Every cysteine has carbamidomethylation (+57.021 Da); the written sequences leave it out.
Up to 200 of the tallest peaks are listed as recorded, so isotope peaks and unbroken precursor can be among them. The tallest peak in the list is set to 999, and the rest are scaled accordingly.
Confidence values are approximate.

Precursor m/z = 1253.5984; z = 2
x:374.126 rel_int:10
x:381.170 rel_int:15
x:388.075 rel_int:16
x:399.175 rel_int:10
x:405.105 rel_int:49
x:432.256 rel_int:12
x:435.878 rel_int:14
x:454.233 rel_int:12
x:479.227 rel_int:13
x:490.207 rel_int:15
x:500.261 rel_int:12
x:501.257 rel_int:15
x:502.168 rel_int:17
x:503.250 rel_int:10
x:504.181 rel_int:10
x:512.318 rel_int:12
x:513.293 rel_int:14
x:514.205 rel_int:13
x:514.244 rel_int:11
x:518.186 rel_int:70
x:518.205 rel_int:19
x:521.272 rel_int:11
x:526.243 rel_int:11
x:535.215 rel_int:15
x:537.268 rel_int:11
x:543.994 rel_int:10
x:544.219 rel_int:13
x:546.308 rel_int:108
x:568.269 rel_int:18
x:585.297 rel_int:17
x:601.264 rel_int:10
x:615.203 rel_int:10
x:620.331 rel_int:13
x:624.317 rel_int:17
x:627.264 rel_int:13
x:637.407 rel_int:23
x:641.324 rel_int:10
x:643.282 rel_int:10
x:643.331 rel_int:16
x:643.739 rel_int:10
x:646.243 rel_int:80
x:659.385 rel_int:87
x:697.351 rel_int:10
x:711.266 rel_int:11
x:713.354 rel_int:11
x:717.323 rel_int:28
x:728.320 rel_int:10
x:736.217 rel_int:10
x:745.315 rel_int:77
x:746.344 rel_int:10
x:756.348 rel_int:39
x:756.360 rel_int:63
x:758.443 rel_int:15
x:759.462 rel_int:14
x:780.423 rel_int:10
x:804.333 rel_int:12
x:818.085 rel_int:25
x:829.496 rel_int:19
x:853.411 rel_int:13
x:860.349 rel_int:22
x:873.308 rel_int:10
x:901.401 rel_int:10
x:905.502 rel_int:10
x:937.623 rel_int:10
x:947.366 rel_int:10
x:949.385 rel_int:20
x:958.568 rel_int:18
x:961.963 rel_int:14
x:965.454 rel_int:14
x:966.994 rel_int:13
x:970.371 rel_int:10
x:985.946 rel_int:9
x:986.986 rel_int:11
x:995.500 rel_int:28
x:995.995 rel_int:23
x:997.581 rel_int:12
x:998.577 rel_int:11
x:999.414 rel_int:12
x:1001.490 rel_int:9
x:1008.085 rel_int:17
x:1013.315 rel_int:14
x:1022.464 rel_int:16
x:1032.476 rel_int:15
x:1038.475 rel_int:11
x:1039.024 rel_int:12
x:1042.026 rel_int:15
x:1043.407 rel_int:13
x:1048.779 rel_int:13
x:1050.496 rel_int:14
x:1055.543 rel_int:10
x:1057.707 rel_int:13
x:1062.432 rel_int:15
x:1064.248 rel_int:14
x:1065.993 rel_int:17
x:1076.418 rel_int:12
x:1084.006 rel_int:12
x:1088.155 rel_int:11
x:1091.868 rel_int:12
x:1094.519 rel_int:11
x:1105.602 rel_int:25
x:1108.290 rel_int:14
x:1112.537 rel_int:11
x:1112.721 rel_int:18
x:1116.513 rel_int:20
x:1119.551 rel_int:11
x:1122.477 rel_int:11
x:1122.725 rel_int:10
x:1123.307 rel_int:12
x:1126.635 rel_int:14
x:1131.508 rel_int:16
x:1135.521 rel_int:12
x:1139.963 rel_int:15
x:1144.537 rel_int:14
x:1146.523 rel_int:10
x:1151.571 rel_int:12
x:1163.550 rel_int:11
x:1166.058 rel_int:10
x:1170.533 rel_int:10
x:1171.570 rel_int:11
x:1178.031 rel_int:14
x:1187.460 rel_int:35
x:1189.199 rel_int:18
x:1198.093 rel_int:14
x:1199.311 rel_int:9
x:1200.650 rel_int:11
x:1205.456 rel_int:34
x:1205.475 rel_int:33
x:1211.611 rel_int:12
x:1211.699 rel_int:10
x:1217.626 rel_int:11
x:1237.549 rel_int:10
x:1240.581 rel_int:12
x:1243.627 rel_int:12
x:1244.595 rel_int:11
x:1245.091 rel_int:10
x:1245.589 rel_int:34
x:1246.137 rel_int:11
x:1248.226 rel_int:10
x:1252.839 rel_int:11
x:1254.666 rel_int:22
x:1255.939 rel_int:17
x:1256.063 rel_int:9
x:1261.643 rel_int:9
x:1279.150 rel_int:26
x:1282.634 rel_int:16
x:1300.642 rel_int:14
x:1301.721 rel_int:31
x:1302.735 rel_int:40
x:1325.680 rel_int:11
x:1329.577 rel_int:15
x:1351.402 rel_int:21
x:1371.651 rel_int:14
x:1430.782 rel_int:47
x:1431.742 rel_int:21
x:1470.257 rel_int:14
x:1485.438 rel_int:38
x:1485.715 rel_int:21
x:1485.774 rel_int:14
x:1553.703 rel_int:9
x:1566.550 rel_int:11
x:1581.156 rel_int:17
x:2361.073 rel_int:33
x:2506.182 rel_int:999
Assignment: CDEIQVDSEEPVFEAVINWVK
Confidence in the match: near certain, 99%
Other contenders: n/a
Modified residues: only the fixed ones
Molecular formula: C111H168N26O38S
Monoisotopic mass: 2505.1734 Da
Share of listed intensity explained: 47%
Bonds covered: 14 of 20
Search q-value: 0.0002
Protein: Kelch-like protein 12 (KLHL12, Q53G59)
Taxon: Homo sapiens
Interpreted peaks: 432.256 y3 +WVK, 546.308 y4 +N, 659.385 y5 +I, 758.443 y6 +V, 829.496 y7 +A, 1105.602 y9 +FE, 1301.721 y11 +PV, 1430.782 y12 +E, 405.105 b3 +CDE, 518.186 b4 +I, 646.243 b5 +Q, 745.315 b6 +V, 860.349 b7 +D, 947.366 b8 +S, 1076.418 b9 +E, 1205.456 b10 +E, 1187.460 b10-H2O, 717.323 a6, 1244.595 precursor-H2O++, 2506.182 precursor, 1245.091 precursor-H2O++ iso1, 1302.735 y11 iso1

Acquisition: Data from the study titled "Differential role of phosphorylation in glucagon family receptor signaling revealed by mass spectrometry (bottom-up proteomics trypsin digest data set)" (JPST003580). Sampled organism(s): Homo sapiens. Recorded for this sample: strain: FreeStyle 293-F; material: cells; treatment: biotinylated GCGR antagonist; dose: 1 µM; time: 10 min. The peptides come from proteins digested with trypsin.